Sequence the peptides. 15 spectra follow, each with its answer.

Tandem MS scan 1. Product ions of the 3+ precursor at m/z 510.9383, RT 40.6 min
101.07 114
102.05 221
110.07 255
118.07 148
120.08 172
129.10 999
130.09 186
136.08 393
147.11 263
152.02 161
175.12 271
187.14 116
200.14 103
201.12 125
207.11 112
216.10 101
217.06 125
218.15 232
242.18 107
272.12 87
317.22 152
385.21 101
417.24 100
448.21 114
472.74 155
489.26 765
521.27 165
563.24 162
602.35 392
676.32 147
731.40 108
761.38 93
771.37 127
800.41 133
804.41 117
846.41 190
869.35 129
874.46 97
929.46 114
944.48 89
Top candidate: IKVESQDEIGDVAK [very high]
Theoretical neutral mass: 1529.7937 Da
Precursor mass error: -0.4 ppm
From protein: Methyl-accepting chemotaxis protein (VC_0216, Q9KVD0)
Fragment assignments: 129.10 = y1-18, 489.26 = y5, 602.35 = y6, 147.11 = y1, 218.15 = y2, 102.05 = immonium E, 846.41 = y8, 130.09 = y1-17, 317.22 = y3, 800.41 = b7, 201.12 = y2-17, 101.07 = immonium Q, 929.46 = b8, 731.40 = y7, 242.18 = b2, 200.14 = y2-18, 385.21 = int. IGDV, 272.12 = int. GDV

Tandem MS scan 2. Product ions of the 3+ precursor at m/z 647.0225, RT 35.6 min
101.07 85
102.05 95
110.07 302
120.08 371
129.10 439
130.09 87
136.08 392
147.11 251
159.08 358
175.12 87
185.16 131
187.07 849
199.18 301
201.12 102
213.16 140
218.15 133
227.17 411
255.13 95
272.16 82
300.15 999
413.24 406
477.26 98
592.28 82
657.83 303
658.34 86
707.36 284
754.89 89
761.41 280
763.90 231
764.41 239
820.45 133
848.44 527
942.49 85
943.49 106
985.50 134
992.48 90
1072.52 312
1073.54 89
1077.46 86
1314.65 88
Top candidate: DALLLVLESHSGQVSTAAK [very high]
Theoretical neutral mass: 1938.0422 Da
Precursor mass error: +1.8 ppm
From protein: Sigma-54 dependent transcriptional regulator (VC_0665, Q9KU59)
Fragment assignments: 300.15 = b3, 187.07 = b2, 848.44 = y9, 129.10 = y1-18, 227.17 = int. LL, 413.24 = b4, 159.08 = a2, 1072.52 = y11, 657.83 = y13(2+), 110.07 = immonium H, 199.18 = int. LL-28, 707.36 = y14(2+), 761.41 = y8, 147.11 = y1, 764.41 = y15(2+) M+1, 763.90 = y15(2+), 213.16 = int. LV, 985.50 = y10, 820.45 = y16(2+), 218.15 = y2, 185.16 = int. LV-28, 201.12 = y2-17, 477.26 = y5, 102.05 = immonium E, 754.89 = y15-18(2+), 1314.65 = y13, 130.09 = y1-17, 101.07 = immonium Q, 272.16 = a3, 592.28 = y12-18(2+)

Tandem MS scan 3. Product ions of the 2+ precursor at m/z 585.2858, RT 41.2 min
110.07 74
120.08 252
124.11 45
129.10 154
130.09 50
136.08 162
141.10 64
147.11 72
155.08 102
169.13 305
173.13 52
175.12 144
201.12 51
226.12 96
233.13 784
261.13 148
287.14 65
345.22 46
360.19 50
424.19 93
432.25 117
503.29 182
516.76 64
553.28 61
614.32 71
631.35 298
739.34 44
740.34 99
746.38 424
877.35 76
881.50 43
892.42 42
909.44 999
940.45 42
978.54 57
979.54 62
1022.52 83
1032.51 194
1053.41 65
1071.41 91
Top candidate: M(+15.99)IYDQASGLR [very high]
Theoretical neutral mass: 1168.5547 Da
Precursor mass error: +2.0 ppm
From protein: MinD-related protein (VC_2067, Q9KQD3)
Fragment assignments: 909.44 = y8, 233.13 = a2, 746.38 = y7, 631.35 = y6, 503.29 = y5, 136.08 = immonium Y, 261.13 = b2, 175.12 = y1, 432.25 = y4, 424.19 = b3, 1022.52 = y9, 614.32 = y6-17, 553.28 = precursor-64(2+), 360.19 = b3-64, 345.22 = y3, 892.42 = y8-17

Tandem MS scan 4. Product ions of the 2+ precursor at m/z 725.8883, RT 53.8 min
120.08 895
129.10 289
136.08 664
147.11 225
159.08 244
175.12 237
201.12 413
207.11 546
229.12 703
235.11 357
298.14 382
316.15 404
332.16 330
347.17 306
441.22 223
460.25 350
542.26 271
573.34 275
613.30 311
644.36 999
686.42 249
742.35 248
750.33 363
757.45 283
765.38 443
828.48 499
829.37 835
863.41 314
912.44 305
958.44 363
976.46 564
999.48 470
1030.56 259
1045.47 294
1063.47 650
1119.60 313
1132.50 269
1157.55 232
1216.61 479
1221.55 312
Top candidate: IAM(+15.99)YQALPATLDK [high]
Theoretical neutral mass: 1449.7538 Da
Precursor mass error: +5.7 ppm
From protein: DNA polymerase III subunit gamma/tau (dnaX, Q9KT51)
Fragment assignments: 644.36 = y6, 136.08 = immonium Y, 828.48 = y8, 332.16 = b3, 1119.60 = y10, 129.10 = y1-18, 757.45 = y7, 147.11 = y1

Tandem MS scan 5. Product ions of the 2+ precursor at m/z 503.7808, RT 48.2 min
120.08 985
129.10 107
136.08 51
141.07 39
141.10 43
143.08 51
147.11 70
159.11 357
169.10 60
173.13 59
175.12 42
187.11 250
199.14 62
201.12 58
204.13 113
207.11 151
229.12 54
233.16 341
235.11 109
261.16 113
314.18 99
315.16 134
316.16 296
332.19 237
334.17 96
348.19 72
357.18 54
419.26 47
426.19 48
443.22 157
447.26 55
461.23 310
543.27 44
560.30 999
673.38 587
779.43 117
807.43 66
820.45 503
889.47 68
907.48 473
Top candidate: VSFIVEQGK [very high]
Theoretical neutral mass: 1005.5495 Da
Precursor mass error: -2.4 ppm
From protein: Cold shock protein CspV (cspV, Q9KL16)
Fragment assignments: 560.30 = y5, 120.08 = immonium F, 673.38 = y6, 820.45 = y7, 907.48 = y8, 159.11 = a2, 233.16 = int. FI-28, 461.23 = y4, 316.16 = b3-18, 187.11 = b2, 332.19 = y3, 443.22 = y4-18, 207.11 = int. SF-28, 315.16 = y3-17, 261.16 = int. FI, 204.13 = y2, 235.11 = int. SF, 129.10 = y1-18, 314.18 = y3-18, 334.17 = b3, 348.19 = int. SFI, 147.11 = y1, 889.47 = y8-18, 169.10 = b2-18, 201.12 = int. VE-28, 447.26 = b4, 357.18 = int. VEQ, 229.12 = int. VE, 419.26 = a4, 543.27 = y5-17

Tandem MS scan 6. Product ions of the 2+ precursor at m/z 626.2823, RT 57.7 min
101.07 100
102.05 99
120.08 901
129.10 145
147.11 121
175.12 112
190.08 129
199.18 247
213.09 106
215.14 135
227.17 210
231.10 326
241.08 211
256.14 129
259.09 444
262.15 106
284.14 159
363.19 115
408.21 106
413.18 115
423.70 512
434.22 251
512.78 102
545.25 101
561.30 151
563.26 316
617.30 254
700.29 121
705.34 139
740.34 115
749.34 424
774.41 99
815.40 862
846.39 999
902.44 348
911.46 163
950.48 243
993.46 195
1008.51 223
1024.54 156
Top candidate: EEFPWEATDK [very high]
Theoretical neutral mass: 1250.5455 Da
Precursor mass error: +3.6 ppm
From protein: S-adenosylmethionine synthase (metK, Q9KUP3)
Fragment assignments: 846.39 = y7, 120.08 = immonium F, 423.70 = y7(2+), 259.09 = b2, 749.34 = y6, 231.10 = a2, 563.26 = y5, 434.22 = y4, 241.08 = b2-18, 993.46 = y8, 284.14 = int. PW, 129.10 = y1-18, 256.14 = int. PW-28, 700.29 = int. PWEATD, 147.11 = y1, 413.18 = int. PWE, 363.19 = y3, 545.25 = y5-18, 102.05 = a1

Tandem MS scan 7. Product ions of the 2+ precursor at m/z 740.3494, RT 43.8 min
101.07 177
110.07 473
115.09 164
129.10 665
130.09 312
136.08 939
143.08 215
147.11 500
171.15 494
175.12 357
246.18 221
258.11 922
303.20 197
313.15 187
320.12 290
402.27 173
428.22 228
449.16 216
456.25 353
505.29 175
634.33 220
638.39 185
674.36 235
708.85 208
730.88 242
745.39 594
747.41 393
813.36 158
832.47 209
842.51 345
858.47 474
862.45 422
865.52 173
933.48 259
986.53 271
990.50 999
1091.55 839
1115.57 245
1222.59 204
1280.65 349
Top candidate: AADMTGADIEAMKR [very high]
Theoretical neutral mass: 1478.6857 Da
Precursor mass error: -1.0 ppm
From protein: Large ribosomal subunit protein uL11 (rplK, Q9KV34)
Fragment assignments: 990.50 = y9, 258.11 = b3, 1091.55 = y10, 862.45 = y7, 747.41 = y6, 175.12 = y1, 933.48 = y8, 634.33 = y5, 143.08 = b2, 1222.59 = y11, 505.29 = y4, 115.09 = a2

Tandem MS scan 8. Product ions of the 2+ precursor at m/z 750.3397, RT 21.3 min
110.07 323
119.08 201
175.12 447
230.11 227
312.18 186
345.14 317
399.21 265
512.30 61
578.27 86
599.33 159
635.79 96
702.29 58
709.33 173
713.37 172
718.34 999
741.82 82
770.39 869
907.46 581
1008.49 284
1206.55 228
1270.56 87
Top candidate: TQDM(+15.99)THGNSLSHR [very high]
Theoretical neutral mass: 1498.6583 Da
Precursor mass error: +4.4 ppm
From protein: Large ribosomal subunit protein uL3 (rplC, Q9KNY4)
Fragment assignments: 718.34 = precursor-64(2+), 770.39 = y7, 907.46 = y8, 175.12 = y1, 110.07 = immonium H, 345.14 = b3, 1008.49 = y9, 399.21 = y3, 230.11 = b2, 312.18 = y2, 713.37 = y6, 599.33 = y5, 635.79 = y11(2+), 1270.56 = y11, 578.27 = y10(2+), 741.82 = precursor-17(2+), 512.30 = y4

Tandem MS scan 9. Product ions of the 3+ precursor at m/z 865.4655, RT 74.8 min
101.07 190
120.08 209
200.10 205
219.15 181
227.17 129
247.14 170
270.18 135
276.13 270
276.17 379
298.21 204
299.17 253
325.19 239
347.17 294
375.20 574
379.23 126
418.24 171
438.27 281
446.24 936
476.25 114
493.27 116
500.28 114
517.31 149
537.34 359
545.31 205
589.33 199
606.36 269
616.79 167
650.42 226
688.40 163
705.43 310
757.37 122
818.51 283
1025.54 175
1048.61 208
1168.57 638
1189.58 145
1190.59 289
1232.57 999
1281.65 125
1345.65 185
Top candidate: VFQAVPAPLNLVIPPHM(+15.99)YLSDTR [high]
Theoretical neutral mass: 2593.3727 Da
Precursor mass error: +0.8 ppm
From protein: Ubiquinol-cytochrome c reductase iron-sulfur subunit (VC_0573, Q9KUE8)
Fragment assignments: 1232.57 = y10, 446.24 = b4, 1168.57 = y10-64, 375.20 = b3, 276.17 = y2, 537.34 = int. PLNLV, 347.17 = int. FQA, 438.27 = int. PLNL, 606.36 = int. PAPLNL, 299.17 = int. QAV, 325.19 = int. PLN, 650.42 = int. PLNLVI, 120.08 = immonium F, 545.31 = b5, 101.07 = immonium Q, 1345.65 = y11, 219.15 = a2, 1025.54 = y18(2+), 418.24 = a4, 247.14 = b2, 616.79 = y10(2+), 517.31 = a5, 379.23 = int. PAPL, 1281.65 = y11-64, 493.27 = int. PAPLN

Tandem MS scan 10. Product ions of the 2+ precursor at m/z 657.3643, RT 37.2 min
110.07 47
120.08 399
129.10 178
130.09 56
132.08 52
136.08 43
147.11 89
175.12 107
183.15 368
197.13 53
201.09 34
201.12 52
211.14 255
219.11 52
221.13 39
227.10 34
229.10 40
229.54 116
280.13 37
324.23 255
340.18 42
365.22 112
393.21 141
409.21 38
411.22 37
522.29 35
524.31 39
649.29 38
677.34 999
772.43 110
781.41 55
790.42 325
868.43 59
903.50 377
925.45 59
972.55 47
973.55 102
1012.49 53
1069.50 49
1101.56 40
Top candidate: EAPILLPFGNSR [high]
Theoretical neutral mass: 1312.7139 Da
Precursor mass error: +0.1 ppm
From protein: Oligopeptide ABC transporter, ATP-binding protein (VC_1094, Q9KT11)
Fragment assignments: 677.34 = y6, 120.08 = immonium F, 903.50 = y8, 183.15 = int. PI-28, 790.42 = y7, 211.14 = int. PI, 324.23 = int. PIL, 393.21 = b4-18, 175.12 = y1, 524.31 = b5, 411.22 = b4, 280.13 = b3-18, 201.09 = b2

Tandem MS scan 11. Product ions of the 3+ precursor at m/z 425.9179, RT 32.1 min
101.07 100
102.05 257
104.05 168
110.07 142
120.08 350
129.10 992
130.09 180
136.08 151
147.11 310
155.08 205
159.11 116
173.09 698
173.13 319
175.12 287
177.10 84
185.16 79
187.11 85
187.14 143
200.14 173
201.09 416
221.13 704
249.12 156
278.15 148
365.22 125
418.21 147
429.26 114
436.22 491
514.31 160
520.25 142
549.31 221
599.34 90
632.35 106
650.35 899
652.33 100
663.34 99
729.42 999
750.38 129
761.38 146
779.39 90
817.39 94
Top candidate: TFVAKPETVKR [high]
Theoretical neutral mass: 1274.7347 Da
Precursor mass error: -2.2 ppm
From protein: Large ribosomal subunit protein uL13 (rplM, Q9KUF1)
Fragment assignments: 729.42 = y6, 221.13 = a2, 120.08 = immonium F, 175.12 = y1, 102.05 = immonium E, 514.31 = y9(2+), 249.12 = b2, 365.22 = y6(2+), 429.26 = y7(2+)

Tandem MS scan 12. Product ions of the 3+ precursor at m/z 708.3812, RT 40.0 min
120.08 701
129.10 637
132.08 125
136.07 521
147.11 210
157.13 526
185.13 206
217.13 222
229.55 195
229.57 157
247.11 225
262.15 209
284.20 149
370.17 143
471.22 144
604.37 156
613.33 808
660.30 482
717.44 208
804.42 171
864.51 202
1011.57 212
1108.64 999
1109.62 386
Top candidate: VM(+15.99)AINDINQPFFLSSGLIK [high]
Theoretical neutral mass: 2122.1133 Da
Precursor mass error: +4.0 ppm
From protein: Ribosomal protein S6 modification protein-related protein (VC_2333, Q9KPN3)
Fragment assignments: 1108.64 = y10, 120.08 = immonium F, 129.10 = y1-18, 157.13 = int. AI-28, 660.30 = b6, 247.11 = b2, 1011.57 = y9, 147.11 = y1, 717.44 = y7, 185.13 = int. AI, 864.51 = y8, 604.37 = y6, 284.20 = int. GLI, 471.22 = int. DINQ

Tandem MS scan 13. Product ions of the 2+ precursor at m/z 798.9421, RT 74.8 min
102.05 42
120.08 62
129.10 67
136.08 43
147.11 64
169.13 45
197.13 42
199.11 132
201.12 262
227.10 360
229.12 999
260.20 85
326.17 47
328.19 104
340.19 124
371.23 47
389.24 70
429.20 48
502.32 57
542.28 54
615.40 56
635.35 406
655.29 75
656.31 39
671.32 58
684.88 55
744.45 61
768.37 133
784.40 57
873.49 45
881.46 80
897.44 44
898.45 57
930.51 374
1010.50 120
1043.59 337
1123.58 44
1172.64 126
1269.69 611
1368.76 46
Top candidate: VEVPEIGEELIELK [very high]
Theoretical neutral mass: 1595.8658 Da
Precursor mass error: +2.4 ppm
From protein: Transcription termination/antitermination protein NusA (nusA, Q9KU81)
Fragment assignments: 229.12 = b2, 1269.69 = y11, 635.35 = y11(2+), 930.51 = y8, 227.10 = int. PE, 1043.59 = y9, 201.12 = a2, 199.11 = int. PE-28, 1172.64 = y10, 340.19 = int. PEI, 328.19 = b3, 260.20 = y2, 655.29 = int. PEIGEE, 389.24 = y3, 129.10 = y1-18, 147.11 = y1, 744.45 = y6, 502.32 = y4, 615.40 = y5, 684.88 = y12(2+), 429.20 = int. EIGE, 371.23 = y3-18, 326.17 = int. EVP, 1368.76 = y12, 873.49 = y7, 169.13 = int. VP-28, 102.05 = immonium E, 197.13 = int. VP

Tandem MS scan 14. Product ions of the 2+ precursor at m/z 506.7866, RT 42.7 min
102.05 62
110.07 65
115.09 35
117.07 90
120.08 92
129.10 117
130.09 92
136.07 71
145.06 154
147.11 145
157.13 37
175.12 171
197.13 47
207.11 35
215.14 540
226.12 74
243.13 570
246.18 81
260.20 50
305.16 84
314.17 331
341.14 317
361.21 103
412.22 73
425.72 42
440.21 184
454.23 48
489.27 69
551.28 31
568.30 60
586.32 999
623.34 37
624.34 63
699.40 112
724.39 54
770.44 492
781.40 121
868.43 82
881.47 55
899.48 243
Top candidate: IEALPQDVK [very high]
Theoretical neutral mass: 1011.5601 Da
Precursor mass error: -1.4 ppm
From protein: Transcriptional regulator, LysR family (VC_A0575, Q9KM14)
Fragment assignments: 586.32 = y5, 243.13 = b2, 215.14 = a2, 770.44 = y7, 314.17 = b3, 341.14 = int. PQD, 899.48 = y8, 440.21 = int. PQDV, 147.11 = y1, 129.10 = y1-18, 699.40 = y6, 361.21 = y3, 130.09 = y1-17, 246.18 = y2, 226.12 = int. PQ, 102.05 = immonium E, 568.30 = y5-18, 881.47 = y8-18, 454.23 = int. LPQD

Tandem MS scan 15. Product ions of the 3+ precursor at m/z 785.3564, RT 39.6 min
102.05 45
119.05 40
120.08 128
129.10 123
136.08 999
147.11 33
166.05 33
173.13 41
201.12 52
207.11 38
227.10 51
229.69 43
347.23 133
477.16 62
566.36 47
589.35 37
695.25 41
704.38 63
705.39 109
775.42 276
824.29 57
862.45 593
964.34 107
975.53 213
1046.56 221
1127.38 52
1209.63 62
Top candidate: ESYDEAEASYYALSADIESLK [very high]
Theoretical neutral mass: 2353.0485 Da
Precursor mass error: -0.5 ppm
From protein: Uncharacterized protein (VC_0165, Q9KVI1)
Fragment assignments: 136.08 = immonium Y, 862.45 = y8, 775.42 = y7, 1046.56 = y10, 975.53 = y9, 347.23 = y3, 129.10 = y1-18, 964.34 = b9-18, 704.38 = y6, 477.16 = b4-18, 1209.63 = y11, 824.29 = b7, 201.12 = int. LS, 102.05 = a1, 173.13 = int. LS-28, 695.25 = b6, 589.35 = y5, 147.11 = y1

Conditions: Organism(s): Vibrio cholerae O1 biovar El Tor str. N16961. Co-immunoprecipitation proteomics to identify proteins binding the small protein VcdP in Vibrio cholerae. Wild-type cells carrying an empty vector control or a SPA-tagged VcdP over-expression plasmid were pulled down with anti-FLAG antibody, in three replicates each. Experimental condition: material: cell lysate immunoprecipitate; genotype: wild type with SPA-tagged vcdP over-expression plasmid; treatment: anti-FLAG pull-down; medium: LB; time: mid-log phase. Peptides were generated by digestion with trypsin. Spectra from Q Exactive Plus, fragmentation method HCD.